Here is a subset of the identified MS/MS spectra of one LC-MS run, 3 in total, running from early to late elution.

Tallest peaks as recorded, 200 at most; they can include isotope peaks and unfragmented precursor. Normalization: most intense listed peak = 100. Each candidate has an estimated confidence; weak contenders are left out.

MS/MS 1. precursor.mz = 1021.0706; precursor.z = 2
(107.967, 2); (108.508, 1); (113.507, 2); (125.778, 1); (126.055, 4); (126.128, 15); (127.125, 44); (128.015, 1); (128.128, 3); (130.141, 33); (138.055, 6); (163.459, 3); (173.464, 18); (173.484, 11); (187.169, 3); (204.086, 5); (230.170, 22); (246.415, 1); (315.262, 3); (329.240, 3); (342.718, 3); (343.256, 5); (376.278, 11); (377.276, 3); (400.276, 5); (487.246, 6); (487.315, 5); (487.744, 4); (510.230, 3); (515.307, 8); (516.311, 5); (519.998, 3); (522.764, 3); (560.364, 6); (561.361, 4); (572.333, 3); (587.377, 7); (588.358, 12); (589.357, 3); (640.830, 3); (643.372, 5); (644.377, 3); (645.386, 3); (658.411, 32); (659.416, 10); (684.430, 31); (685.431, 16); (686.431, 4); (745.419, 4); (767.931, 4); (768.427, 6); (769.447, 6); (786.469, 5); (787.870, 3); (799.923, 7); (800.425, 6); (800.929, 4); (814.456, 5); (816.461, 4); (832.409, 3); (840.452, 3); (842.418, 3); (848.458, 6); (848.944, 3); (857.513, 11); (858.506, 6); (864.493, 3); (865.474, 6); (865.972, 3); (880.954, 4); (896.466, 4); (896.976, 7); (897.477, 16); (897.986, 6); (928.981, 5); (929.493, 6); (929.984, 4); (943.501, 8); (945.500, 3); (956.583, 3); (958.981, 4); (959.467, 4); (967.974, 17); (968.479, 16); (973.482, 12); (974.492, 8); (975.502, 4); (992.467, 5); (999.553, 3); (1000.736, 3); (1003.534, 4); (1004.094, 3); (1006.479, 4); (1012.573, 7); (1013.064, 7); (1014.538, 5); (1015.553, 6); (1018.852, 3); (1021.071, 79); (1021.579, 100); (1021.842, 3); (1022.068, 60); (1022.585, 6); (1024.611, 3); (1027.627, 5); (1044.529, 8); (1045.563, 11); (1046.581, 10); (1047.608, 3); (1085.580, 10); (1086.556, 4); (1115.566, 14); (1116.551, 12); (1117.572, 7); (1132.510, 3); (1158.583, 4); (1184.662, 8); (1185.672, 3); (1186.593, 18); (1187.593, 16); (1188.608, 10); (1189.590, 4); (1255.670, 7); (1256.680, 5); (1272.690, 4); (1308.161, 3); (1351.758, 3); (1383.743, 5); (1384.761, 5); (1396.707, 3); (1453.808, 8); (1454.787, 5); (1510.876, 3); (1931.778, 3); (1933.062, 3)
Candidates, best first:
1. [TMT6plex]-LGSTPEEAAVAQPNAK[TMT6plex] (confidence 99%)
Backbone bonds with an ion: 13 of 15; From protein: 1,3-beta-glucan synthase (CHLRE_13g574900v5, A0A2K3CZX6)
Fragment assignments: 126.13 reporter; 127.13 reporter; 128.13 reporter; 130.14 reporter; 230.17 intact tag; 315.26 a1; 343.26 b1; 376.28 y1; 400.28 b2; 487.32 b3; 560.36 a4; 561.36 y3; 588.36 b4; 589.36 b4 M+1; 658.41 y4; 659.42 y4 M+1; 769.45 y5-NH3; 786.47 y5; 814.46 b6; 857.51 y6; 943.50 b7; 956.58 y7; 1012.57 prec-NH3^2+; 1014.54 b8; 1021.07 prec^2+; 1021.58 prec^2+ M+1; 1027.63 y8; 1085.58 b9; 1184.66 b10; 1185.67 b10 M+1; 1255.67 b11; 1256.68 b11 M+1; 1383.74 b12; 1453.81 y12

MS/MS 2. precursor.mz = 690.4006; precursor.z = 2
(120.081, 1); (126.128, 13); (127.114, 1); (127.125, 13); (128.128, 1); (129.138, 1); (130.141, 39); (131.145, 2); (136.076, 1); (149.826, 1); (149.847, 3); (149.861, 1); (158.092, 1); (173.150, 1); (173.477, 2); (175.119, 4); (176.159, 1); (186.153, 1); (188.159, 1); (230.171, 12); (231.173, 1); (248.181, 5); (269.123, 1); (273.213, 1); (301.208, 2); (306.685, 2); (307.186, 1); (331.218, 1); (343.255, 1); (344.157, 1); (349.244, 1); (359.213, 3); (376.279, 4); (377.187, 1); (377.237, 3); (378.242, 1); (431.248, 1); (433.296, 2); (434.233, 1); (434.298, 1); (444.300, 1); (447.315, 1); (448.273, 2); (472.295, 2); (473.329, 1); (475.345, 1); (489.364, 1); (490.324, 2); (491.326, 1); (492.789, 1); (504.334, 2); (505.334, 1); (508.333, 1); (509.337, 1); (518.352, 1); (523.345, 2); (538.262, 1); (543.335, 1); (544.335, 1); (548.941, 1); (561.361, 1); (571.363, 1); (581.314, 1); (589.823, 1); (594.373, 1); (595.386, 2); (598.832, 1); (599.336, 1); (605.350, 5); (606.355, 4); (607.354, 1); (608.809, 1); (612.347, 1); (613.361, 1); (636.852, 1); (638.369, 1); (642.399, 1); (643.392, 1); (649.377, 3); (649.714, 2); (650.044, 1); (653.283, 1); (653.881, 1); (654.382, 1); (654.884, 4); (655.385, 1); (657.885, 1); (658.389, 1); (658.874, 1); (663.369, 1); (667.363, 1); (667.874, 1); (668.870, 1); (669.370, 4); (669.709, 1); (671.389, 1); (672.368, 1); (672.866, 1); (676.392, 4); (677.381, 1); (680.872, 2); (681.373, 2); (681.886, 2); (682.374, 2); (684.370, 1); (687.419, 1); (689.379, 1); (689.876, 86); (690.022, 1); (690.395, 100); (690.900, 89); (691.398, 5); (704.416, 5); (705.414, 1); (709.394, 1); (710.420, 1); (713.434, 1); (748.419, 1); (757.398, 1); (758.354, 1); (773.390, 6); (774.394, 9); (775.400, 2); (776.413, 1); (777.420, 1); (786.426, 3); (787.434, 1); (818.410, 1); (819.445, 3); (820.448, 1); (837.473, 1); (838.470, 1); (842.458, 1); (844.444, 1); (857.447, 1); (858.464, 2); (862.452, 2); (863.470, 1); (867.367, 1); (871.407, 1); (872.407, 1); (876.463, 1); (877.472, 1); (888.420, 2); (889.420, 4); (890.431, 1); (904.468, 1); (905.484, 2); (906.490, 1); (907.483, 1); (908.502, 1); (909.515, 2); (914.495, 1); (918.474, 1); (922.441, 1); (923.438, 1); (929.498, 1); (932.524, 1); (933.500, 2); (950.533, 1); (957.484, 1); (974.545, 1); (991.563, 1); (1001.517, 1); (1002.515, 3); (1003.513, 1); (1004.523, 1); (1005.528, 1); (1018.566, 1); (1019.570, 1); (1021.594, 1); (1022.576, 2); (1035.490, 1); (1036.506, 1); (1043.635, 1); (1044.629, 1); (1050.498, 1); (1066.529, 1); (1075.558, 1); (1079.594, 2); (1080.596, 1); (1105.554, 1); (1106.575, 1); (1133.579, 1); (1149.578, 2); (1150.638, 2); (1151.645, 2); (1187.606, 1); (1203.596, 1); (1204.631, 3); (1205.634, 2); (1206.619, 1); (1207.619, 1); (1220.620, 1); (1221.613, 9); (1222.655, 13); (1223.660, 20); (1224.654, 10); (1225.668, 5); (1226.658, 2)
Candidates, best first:
1. [TMT6plex]-AFIDGEAAK[TMT6plex] (confidence 99%)
Backbone bonds with an ion: 7 of 8; From protein: Uncharacterized protein (CHLRE_09g398700v5, A0A2K3DCZ6)
Fragment assignments: 120.08 imm. F; 126.13 reporter; 127.13 reporter; 128.13 reporter; 129.14 reporter; 130.14 reporter; 131.15 reporter; 230.17 intact tag; 231.17 intact tag M+1; 273.21 a1; 301.21 b1; 376.28 y1; 447.32 y2; 448.27 b2; 518.35 y3; 561.36 b3; 676.39 b4; 681.89 prec-NH3^2+; 704.42 y5; 705.41 y5 M+1; 819.45 y6; 820.45 y6 M+1; 844.44 b6-H2O; 862.45 b6; 932.52 y7; 933.50 b7; 1004.52 b8; 1005.53 b8 M+1; 1079.59 y8; 1080.60 y8 M+1

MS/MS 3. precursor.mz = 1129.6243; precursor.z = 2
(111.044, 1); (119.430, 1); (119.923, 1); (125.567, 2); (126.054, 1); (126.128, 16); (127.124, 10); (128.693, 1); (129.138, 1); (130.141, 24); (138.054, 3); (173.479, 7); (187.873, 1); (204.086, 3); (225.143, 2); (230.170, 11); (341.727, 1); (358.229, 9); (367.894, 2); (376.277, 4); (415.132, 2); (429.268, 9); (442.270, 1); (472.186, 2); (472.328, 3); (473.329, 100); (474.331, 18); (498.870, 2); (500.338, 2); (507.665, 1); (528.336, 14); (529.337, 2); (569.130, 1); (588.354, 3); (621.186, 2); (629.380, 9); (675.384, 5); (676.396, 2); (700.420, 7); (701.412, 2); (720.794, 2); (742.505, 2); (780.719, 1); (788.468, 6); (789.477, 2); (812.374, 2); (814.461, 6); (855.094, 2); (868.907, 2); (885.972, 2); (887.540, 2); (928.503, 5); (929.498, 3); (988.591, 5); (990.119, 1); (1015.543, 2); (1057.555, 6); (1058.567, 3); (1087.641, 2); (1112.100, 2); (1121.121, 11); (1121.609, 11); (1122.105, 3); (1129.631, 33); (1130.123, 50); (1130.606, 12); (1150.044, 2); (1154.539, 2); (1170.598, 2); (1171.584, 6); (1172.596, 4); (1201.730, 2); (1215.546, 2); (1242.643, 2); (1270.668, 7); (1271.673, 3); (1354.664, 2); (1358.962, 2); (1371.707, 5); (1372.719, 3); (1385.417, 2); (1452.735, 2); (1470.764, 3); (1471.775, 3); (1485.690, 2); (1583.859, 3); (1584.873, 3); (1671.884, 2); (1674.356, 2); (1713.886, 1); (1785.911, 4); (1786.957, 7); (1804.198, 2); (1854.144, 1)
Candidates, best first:
1. [TMT6plex]-QAVTANNENVTVLSDPK[TMT6plex] (confidence 99%)
Backbone bonds with an ion: 16 of 16; From protein: Mitochondrial cardiolipin hydrolase (CHLREDRAFT_190403, A8IW99)
Fragment assignments: 126.13 reporter; 127.12 reporter; 129.14 reporter; 130.14 reporter; 230.17 intact tag; 358.23 b1; 376.28 y1; 429.27 b2; 473.33 y2; 474.33 y2 M+1; 500.34 a3; 528.34 b3; 529.34 b3 M+1; 588.35 y3; 629.38 b4; 675.38 y4; 700.42 b5; 788.47 y5; 789.48 y5 M+1; 814.46 b6; 887.54 y6; 928.50 b7; 929.50 b7 M+1; 988.59 y7; 1057.56 b8; 1058.57 b8 M+1; 1087.64 y8; 1121.12 prec-NH3^2+; 1171.58 b9; 1172.60 b9 M+1; 1270.67 b10; 1271.67 b10 M+1; 1354.66 b11-NH3; 1371.71 b11; 1372.72 b11 M+1; 1452.74 b12-H2O; 1470.76 b12; 1471.78 b12 M+1; 1583.86 b13; 1584.87 b13 M+1; 1713.89 y14-NH3; 1785.91 b15

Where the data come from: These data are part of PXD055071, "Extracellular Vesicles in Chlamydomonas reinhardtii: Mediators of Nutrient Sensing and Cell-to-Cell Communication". Sampled organism(s): Chlamydomonas reinhardtii. Conditions of this sample: material: extracellular vesicles from culture medium. Proteolysis was carried out with trypsin. These are HCD spectra acquired on Orbitrap Fusion.